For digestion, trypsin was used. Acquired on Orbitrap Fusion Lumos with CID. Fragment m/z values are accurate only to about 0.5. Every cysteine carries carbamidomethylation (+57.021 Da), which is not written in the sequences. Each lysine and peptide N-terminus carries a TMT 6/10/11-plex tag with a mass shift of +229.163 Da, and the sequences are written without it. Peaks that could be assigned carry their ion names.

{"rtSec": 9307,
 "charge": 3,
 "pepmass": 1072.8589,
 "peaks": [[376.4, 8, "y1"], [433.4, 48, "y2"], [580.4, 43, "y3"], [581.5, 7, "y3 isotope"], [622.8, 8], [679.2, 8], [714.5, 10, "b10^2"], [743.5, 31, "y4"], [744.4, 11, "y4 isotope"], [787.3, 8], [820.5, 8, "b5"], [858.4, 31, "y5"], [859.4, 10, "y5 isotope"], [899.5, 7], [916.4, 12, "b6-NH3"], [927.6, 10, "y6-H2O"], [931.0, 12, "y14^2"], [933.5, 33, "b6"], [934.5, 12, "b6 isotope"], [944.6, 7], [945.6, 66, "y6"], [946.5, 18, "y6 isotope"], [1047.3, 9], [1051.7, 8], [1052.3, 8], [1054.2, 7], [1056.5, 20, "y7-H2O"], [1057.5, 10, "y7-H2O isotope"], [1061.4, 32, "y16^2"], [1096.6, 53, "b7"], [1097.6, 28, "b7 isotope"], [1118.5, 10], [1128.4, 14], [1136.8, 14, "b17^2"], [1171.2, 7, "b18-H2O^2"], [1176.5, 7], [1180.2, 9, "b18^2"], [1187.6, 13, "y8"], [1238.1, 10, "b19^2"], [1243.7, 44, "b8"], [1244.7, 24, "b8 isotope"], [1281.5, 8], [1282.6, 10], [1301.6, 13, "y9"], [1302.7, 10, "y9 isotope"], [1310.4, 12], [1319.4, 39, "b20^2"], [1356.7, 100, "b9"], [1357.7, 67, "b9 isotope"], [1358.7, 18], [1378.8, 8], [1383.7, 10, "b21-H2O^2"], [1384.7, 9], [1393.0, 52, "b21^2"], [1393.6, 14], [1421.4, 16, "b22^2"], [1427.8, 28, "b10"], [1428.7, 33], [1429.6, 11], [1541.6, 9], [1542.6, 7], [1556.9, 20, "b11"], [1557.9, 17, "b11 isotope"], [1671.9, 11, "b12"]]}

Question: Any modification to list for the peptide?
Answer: No modification to report.

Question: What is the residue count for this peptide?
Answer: Residues: 23.

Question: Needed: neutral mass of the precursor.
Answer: It comes to 3215.555 Da, via (m/z − 1.00728) × 3.

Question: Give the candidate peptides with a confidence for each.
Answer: FIDNTLYFIAEDDENLESDYFGK
Certainty: 0.99
Competing matches: none found

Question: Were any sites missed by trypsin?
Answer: None present.

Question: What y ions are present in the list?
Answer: y1, y2, y3, y4, y5, y6, y8, y9, y14 and y16.